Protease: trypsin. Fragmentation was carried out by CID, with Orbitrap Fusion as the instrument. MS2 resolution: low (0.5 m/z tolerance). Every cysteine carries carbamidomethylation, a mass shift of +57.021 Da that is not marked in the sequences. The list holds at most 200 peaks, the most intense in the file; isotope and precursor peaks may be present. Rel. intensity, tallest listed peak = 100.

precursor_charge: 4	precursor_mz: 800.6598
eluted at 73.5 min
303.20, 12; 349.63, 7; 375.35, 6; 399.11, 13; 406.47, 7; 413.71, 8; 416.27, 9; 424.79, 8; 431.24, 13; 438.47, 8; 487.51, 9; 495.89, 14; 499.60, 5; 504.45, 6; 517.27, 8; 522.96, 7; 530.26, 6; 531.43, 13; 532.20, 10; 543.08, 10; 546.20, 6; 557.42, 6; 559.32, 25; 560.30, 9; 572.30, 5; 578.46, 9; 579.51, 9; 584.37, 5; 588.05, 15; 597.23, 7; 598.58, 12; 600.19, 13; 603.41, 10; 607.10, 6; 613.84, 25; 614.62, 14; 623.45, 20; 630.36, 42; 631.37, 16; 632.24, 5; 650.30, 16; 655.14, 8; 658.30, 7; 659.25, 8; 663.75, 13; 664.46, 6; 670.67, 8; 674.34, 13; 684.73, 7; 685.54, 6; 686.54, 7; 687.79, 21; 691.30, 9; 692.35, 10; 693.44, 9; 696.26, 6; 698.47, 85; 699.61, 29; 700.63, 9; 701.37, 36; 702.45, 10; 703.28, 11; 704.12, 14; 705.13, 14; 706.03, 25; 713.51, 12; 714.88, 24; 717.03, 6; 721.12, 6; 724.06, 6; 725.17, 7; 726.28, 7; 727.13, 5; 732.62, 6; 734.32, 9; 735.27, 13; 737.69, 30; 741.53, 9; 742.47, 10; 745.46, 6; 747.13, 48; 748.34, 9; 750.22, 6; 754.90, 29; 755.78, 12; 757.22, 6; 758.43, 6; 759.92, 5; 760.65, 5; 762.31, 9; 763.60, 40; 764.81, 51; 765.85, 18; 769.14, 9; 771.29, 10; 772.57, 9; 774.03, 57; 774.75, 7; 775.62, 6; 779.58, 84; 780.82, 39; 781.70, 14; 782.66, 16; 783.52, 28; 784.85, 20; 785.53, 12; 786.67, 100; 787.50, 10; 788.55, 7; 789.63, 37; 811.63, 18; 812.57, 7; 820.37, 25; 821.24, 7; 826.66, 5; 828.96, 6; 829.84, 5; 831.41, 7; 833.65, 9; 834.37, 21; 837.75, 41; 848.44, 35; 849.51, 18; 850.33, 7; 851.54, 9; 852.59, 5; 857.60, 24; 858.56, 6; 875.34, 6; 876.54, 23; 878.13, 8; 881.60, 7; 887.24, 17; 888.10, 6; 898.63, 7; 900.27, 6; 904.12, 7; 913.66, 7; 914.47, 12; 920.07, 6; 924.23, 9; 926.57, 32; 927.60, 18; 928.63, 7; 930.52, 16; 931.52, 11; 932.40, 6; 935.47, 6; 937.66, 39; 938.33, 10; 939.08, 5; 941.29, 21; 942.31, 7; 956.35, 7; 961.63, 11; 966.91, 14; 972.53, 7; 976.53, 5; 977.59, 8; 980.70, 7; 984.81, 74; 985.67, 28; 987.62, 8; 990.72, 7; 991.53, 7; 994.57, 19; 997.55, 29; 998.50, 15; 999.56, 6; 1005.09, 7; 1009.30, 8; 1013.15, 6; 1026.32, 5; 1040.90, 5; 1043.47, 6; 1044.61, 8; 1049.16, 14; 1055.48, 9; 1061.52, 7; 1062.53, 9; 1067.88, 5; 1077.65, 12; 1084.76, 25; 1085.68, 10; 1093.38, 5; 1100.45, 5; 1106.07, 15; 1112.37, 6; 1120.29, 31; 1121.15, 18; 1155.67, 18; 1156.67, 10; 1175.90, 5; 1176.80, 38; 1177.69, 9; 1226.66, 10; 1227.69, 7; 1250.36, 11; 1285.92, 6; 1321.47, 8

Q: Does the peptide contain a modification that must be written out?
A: Nope.

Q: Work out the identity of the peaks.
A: y2 +QR = 303.20; y3 +Q = 431.24; y4 +Q = 559.32; y5 +A = 630.36; y6 +A = 701.37; y8 +LF = 961.63; y14++ = 837.75; y15++ +V = 887.24; y16++ +T = 937.66; b5 = 692.35; b19++ = 1120.29; b21++ +LF = 1250.36; b5-H2O = 674.34; b7++ or y7++ = 424.79; b14++ or a7 = 820.37; y7 or b7 = 848.44; b15++ or y15-H2O++ = 878.13; y20++ or b20++ = 1176.80; y4 iso1 = 560.30; y5 iso1 = 631.37; y6 iso1 = 702.45

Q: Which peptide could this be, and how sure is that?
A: QRYDEGVDSYLTVLDAQRELFAAQQQR (99%)

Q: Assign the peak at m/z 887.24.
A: The ion y15++ accounts for m/z 887.24: the last 15 residues (VLDAQRELFAAQQQR), charge 2+.